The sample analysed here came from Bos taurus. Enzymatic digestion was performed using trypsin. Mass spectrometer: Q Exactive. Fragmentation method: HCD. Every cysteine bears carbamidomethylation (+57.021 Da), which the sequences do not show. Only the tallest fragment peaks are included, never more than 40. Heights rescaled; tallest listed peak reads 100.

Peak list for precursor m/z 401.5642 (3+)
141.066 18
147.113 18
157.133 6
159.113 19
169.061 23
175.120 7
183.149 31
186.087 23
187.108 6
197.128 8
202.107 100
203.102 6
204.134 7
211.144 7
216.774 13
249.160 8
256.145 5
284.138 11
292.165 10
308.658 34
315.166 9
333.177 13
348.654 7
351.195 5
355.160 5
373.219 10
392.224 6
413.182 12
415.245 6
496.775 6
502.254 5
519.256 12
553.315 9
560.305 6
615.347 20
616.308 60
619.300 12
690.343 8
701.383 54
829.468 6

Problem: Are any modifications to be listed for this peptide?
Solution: No, none to report.

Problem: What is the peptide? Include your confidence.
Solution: PIYKPEQTVK
Assignment confidence: secure

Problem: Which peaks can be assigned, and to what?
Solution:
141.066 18 n/a
147.113 18 y1
157.133 6 n/a
159.113 19 n/a
169.061 23 n/a
175.120 7 n/a
183.149 31 a2
186.087 23 n/a
187.108 6 n/a
197.128 8 n/a
202.107 100 n/a
203.102 6 n/a
204.134 7 n/a
211.144 7 b2
216.774 13 n/a
249.160 8 n/a
256.145 5 n/a
284.138 11 n/a
292.165 10 n/a
308.658 34 n/a
315.166 9 n/a
333.177 13 n/a
348.654 7 n/a
351.195 5 y6(2+)
355.160 5 internal-PEQ
373.219 10 n/a
392.224 6 n/a
413.182 12 n/a
415.245 6 y7(2+)
496.775 6 y8(2+)
502.254 5 n/a
519.256 12 n/a
553.315 9 y9(2+)
560.305 6 n/a
615.347 20 n/a
616.308 60 n/a
619.300 12 n/a
690.343 8 n/a
701.383 54 y6
829.468 6 n/a